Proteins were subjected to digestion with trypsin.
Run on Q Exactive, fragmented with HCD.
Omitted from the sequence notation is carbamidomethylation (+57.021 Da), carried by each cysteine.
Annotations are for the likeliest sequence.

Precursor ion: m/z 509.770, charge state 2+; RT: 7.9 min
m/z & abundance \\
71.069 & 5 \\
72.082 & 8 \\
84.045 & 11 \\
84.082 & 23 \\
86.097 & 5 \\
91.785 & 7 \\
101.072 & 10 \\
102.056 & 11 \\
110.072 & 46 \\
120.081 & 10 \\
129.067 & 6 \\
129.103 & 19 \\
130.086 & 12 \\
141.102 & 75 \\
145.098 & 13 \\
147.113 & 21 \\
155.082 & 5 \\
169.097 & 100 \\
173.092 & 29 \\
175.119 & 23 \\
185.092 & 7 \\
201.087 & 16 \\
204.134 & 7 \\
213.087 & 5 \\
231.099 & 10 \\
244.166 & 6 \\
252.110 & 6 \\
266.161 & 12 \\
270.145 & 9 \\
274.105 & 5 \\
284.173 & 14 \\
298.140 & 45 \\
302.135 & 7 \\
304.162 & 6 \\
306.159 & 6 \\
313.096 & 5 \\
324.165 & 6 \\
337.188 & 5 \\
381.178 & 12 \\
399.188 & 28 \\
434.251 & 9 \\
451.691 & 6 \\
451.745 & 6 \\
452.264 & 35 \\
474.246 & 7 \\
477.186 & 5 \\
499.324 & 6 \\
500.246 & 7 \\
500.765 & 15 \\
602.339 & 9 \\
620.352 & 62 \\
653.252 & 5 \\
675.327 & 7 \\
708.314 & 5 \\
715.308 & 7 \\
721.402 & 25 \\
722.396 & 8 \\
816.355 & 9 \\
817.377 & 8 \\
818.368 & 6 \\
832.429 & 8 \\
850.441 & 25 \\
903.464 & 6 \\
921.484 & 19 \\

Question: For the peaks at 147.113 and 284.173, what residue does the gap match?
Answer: Peak-to-peak difference 137.060; matches histidine (H), residue mass 137.059.

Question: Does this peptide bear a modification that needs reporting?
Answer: No, nothing to report.

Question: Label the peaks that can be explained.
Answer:
147.113 → y(1)
284.173 → y(2)
452.264 → y(4)
620.352 → y(6)
721.402 → y(7)
850.441 → y(8)
921.484 → y(9)
169.097 → b(2)
298.140 → b(3)
399.188 → b(4)
129.103 → y(1)-H2O
130.086 → y(1)-NH3
266.161 → y(2)-H2O
434.251 → y(4)-H2O
832.429 → y(8)-H2O
903.464 → y(9)-H2O
381.178 → b(4)-H2O
141.102 → a(2)
270.145 → a(3)
500.765 → parent-H2O^2
173.092 → int. AE-CO
201.087 → int. AE
213.087 → int. ET-H2O
231.099 → int. ET
302.135 → int. AET
306.159 → int. PAH
337.188 → int. PAPA
474.246 → int. PAPAH
84.045 → E-H2O immonium
84.082 → K-NH3 immonium
102.056 → E immonium
110.072 → H immonium

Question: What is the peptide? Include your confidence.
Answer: PAETPAPAHK
How sure: 99%

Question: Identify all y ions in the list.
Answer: y1, y2, y4, y6, y7, y8 and y9.

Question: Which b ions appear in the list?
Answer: b2, b3 and b4.

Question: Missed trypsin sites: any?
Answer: The peptide contains none.